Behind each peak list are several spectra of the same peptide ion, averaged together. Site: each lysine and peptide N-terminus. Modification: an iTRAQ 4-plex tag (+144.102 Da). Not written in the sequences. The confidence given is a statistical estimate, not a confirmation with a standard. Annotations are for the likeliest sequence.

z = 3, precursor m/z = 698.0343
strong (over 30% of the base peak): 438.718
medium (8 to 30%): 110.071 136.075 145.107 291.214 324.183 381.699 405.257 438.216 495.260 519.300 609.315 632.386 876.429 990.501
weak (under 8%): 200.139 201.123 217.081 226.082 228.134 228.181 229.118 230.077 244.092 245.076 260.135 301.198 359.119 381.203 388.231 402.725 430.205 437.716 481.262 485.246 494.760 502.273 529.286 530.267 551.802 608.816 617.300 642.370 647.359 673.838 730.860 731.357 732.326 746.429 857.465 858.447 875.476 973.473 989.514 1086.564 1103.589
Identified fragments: 291.214 -> y(1) +K; 405.257 -> y(2) +N; 519.300 -> y(3) +N; 632.386 -> y(4) +I; 746.429 -> y(5) +N; 875.476 -> y(6) +E; 990.501 -> y(7) +D; 1103.589 -> y(8) +I; 260.135 -> b(1) +D; 647.359 -> b(3) +KD; 324.183 -> b(3)^2; 381.203 -> b(4)^2 +N; 876.429 -> b(5) +D; 438.718 -> b(5)^2; 989.514 -> b(6) +I; 495.260 -> b(6)^2; 551.802 -> b(7)^2 +I; 609.315 -> b(8)^2 +D; 673.838 -> b(9)^2 +E; 730.860 -> b(10)^2 +N; 388.231 -> y(2)-17; 502.273 -> y(3)-17; 857.465 -> y(6)-18; 973.473 -> y(7)-17; 1086.564 -> y(8)-17; 430.205 -> b(5)-17^2; 200.139 -> int. NI-28; 201.123 -> int. DI-28; 217.081 -> int. DE-28; 226.082 -> int. EN-18; 228.134 -> int. NI; 229.118 -> int. DI; 230.077 -> int. DN; 244.092 -> int. EN; 245.076 -> int. DE; 359.119 -> int. DEN; 617.300 -> int. KDND; 145.107 -> intact tag; 731.357 -> b(10)^2+i
Likeliest peptide: DKDNDIIDENINNK (prob. 0.99)
Modifications: only the fixed ones
Molecular formula: C79[13C]9H146N23[15N]3O32
Calculated monoisotopic mass: 2091.0809 Da
Matched intensity: 81%
Order taken from the database: K2-D3

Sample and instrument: Sample source (organism): Plasmodium falciparum. Fragmentation method: HCD.